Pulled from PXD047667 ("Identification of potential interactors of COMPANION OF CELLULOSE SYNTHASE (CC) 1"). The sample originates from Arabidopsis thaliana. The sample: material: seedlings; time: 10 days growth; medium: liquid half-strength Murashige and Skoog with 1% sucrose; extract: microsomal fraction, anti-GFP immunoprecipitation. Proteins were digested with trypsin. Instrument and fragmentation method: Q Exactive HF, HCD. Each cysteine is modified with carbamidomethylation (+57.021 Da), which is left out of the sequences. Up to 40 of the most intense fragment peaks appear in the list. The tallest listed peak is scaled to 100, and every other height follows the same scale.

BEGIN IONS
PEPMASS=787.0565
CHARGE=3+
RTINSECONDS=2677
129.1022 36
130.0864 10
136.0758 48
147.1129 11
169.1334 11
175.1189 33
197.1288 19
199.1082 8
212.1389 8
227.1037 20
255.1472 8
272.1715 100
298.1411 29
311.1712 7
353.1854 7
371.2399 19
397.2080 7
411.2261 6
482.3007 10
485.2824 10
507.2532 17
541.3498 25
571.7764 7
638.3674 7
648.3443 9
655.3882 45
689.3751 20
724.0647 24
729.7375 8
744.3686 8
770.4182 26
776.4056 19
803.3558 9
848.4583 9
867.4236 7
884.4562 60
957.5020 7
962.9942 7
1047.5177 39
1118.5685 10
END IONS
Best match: VPEALKNSTGDEAYNDNGLVPR
Confidence in the match: near certain, 99%
PTMs: none
Chemical formula: C100H159N29O37
Precursor error: +1.1 ppm
Explained intensity: 69%
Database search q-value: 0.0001
Observed mass: 2358.148 Da
Assignments:
ion	m/z
y1	175.1189
y2	272.1715
y3	371.2399
y5	541.3498
y6	655.3882
y7	770.4182
y8	884.4562
y9	1047.5177
y10	1118.5685
b2	197.1288
b4	397.2080
y2-17	255.1472
y6-17	638.3674
y8-17	867.4236
b8-18^2	411.2261
a2	169.1334
internal-PE-28	199.1082
internal-PE	227.1037
internal-PEA	298.1411
imm(Y)	136.0758